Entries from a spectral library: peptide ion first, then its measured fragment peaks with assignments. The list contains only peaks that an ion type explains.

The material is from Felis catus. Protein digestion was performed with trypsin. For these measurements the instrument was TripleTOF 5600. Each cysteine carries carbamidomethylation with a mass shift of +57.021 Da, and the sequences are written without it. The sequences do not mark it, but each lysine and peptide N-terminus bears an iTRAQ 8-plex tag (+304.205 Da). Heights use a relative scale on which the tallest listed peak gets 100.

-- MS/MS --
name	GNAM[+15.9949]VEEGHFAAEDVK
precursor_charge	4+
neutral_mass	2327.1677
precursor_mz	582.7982
mass/charge I(rel)      ion
===================================
110.074     60          imm(H)
362.234     19          b1
448.279     16          a2
451.320     100         y1
476.280     33          b2
519.321     27          a3
547.318     91          b3
550.377     25          y2
630.353     18          b4-CH4SO
665.425     21          y3
694.337     31          b4
1108.534    18          b8
1245.576    32          b9
Match probability: 0.99

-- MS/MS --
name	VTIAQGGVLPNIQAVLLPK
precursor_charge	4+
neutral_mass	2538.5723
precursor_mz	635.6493
mass/charge I(rel)      ion
===================================
212.103     42          int(PN)
325.187     19          int(LPN)
404.279     39          b1
451.317     24          y1
453.246     12          int(PNIQ)
487.323     30          b2-H2O
505.327     40          b2
548.371     100         y2
590.424     6           a3
600.412     7           b3-H2O
618.408     31          b3
623.350     7           int(PNIQAV)
661.463     7           y3
689.453     28          b4
774.531     9           y4
817.520     7           b5
874.531     9           b6
931.556     27          b7
1002.618    7           a8
1030.602    14          b8
1143.723    10          b9
Match probability: 0.99